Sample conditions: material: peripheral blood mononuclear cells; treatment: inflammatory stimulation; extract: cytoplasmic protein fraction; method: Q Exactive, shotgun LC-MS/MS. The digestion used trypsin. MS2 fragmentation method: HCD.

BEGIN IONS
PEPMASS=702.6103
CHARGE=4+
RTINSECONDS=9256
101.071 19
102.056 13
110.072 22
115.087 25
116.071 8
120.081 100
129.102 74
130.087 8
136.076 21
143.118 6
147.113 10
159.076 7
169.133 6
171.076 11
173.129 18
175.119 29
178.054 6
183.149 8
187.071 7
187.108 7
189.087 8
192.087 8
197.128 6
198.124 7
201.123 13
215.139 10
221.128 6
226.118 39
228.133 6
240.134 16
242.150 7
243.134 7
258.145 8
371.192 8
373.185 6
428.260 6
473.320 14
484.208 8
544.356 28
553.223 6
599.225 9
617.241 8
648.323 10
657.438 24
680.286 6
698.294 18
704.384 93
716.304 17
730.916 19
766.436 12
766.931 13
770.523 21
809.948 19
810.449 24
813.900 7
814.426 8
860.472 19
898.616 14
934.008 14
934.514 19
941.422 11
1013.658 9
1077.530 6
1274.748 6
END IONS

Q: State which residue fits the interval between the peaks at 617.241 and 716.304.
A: Taking the difference yields 99.063, in agreement with valine (V), residue mass 99.068.

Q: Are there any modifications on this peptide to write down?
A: No, there is none to report.

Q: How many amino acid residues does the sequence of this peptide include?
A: Residue count: 25.

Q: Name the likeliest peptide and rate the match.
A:
  EKEDDVPQFTSAGENFDKLLAGKLR (prob. 0.99)

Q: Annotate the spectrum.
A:
101.071 Imm-Q
102.056 a1
120.081 Imm-F
159.076 internal-SA
169.133 internal-VP-CO
171.076 internal-TS-H2O
175.119 y1
187.071 internal-GE
189.087 internal-TS
197.128 internal-VP
198.124 internal-PQ-CO
226.118 internal-PQ
240.134 b2-H2O
242.150 internal-LAG
258.145 b2
373.185 internal-PQF
473.320 y4
484.208 b4-H2O
544.356 y5
599.225 b5-H2O
617.241 b5
657.438 y6
698.294 b6-H2O
716.304 b6
730.916 y13²⁺
766.436 y14²⁺
766.931 y14²⁺ M+1
770.523 y7
809.948 y15²⁺
810.449 y15²⁺ M+1
860.472 y16²⁺
898.616 y8
934.008 y17²⁺
934.514 y17²⁺ M+1
941.422 b8
1013.658 y9
1274.748 y11

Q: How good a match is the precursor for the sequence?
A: The calculated m/z is 702.6107, so the error is -0.6 ppm.

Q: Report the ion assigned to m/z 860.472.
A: The ion y16²⁺ gives the peak at m/z 860.472; it corresponds to the last 16 residues (TSAGENFDKLLAGKLR), charge 2+.

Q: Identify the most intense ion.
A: Identity of m/z 120.081: Imm-F - the immonium ion of phenylalanine.